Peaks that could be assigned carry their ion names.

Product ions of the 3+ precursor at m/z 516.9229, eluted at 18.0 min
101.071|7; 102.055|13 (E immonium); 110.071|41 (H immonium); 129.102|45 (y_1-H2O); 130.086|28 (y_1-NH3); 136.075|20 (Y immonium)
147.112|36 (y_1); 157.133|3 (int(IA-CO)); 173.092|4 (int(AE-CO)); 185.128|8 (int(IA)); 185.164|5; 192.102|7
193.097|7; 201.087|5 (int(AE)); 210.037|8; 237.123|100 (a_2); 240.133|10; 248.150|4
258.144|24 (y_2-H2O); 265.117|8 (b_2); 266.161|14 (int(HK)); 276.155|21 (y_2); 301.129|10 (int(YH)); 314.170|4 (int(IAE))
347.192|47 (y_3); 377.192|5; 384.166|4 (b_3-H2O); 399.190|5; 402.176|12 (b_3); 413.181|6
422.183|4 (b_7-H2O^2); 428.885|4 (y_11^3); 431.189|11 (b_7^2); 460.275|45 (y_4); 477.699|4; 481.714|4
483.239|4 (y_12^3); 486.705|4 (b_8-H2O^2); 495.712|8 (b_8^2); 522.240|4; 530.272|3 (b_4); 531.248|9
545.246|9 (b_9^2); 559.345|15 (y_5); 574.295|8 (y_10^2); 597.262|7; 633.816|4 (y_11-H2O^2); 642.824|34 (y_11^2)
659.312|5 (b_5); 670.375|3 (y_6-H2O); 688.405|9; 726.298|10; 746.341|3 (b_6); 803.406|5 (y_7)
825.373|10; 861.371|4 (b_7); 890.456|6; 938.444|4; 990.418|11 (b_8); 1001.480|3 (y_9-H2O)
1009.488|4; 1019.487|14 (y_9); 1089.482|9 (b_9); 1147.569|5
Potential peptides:
1) TYHKESDEVIAEK [99%]
Elemental formula: C67H105N17O25
Calculated mass: 1547.7468 Da
Share of listed intensity explained: 82%
Backbone bonds with an ion: 12 of 12
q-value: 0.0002
Observed mass: 1547.747 Da
Residues the ladder does not order: none

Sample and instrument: Enzyme: trypsin. Instrument = Q Exactive HF.